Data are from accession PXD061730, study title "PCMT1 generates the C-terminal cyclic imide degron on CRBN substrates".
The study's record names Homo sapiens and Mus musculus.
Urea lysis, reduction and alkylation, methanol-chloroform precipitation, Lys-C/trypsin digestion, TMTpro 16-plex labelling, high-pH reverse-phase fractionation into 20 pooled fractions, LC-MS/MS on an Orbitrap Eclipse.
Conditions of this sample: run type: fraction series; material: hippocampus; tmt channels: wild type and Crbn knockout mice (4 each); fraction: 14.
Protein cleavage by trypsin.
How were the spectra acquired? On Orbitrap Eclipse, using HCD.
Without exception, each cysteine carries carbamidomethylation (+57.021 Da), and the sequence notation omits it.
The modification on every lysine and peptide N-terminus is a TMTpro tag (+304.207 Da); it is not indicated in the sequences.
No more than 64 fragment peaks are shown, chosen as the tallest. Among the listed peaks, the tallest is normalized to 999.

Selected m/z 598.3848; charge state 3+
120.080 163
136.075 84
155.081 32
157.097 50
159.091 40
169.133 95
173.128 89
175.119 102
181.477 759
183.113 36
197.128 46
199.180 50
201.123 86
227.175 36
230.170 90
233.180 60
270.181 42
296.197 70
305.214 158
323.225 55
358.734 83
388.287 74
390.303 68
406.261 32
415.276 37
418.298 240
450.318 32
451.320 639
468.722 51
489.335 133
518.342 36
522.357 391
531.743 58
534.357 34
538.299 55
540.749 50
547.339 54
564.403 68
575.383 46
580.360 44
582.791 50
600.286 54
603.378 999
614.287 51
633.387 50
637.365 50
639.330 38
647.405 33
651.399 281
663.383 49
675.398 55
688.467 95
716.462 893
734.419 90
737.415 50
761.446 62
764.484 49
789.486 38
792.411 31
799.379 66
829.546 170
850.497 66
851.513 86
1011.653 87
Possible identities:
#1 LANLILSLEAK [99%]
Elemental formula: C70[13C]14H147N15[15N]4O22
Calculated monoisotopic mass: 1792.1319 Da
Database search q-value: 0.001
Measured neutral mass: 1792.133 Da
Order not shown by the fragments: none
Fragment matches: {"603.378": "b3", "716.462": "b4", "451.320": "y1", "522.357": "y2", "651.399": "y3", "418.298": "b1", "829.546": "b5", "305.214": "tag ion", "489.335": "b2", "688.467": "a4", "173.128": "int LS-CO", "1011.653": "b7-H2O", "201.123": "int LS", "851.513": "y5", "390.303": "a1", "633.387": "y3-H2O", "199.180": "int LI-CO", "764.484": "y4", "575.383": "a3", "227.175": "int LI", "183.113": "int LS-H2O"}